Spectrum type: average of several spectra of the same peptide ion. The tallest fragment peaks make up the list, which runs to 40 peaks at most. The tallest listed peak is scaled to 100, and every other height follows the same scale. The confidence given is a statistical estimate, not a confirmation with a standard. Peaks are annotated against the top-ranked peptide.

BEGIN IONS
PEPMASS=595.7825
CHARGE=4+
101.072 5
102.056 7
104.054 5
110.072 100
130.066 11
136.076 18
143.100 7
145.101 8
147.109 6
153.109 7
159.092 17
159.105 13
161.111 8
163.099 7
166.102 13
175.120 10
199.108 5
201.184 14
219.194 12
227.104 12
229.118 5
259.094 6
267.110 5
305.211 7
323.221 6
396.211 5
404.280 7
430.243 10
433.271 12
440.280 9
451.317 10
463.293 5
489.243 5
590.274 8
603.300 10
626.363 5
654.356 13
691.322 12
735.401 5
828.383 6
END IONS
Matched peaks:
175.120: y1 +R
430.243: y4 +PTG
590.274: y5 +C[Carbamidomethyl]
691.322: y6 +T
828.383: y7 +H
654.356: b2 +[iTRAQ8plex]-WY
396.211: b3++ +H
489.243: b5++ +EG
603.300: b7++ +LD
626.363: a2
199.108: int. PT
229.118: int. LD
267.110: int. HE
102.056: Imm-E
110.072: Imm-H
136.076: Imm-Y
159.092: Imm-W
305.211: intact tag
Possible peptides: {"[iTRAQ8plex]-WYHEGLDAFEHTC[Carbamidomethyl]PTGR": "99%"}
Modified residues: an iTRAQ 8-plex tag on the N-terminus and carbamidomethylation on C13
Molecular formula: C99[13C]7H150N29[15N]O31S
Calculated monoisotopic mass: 2379.1009 Da

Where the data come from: This one is from Escherichia coli. Fragmented by HCD.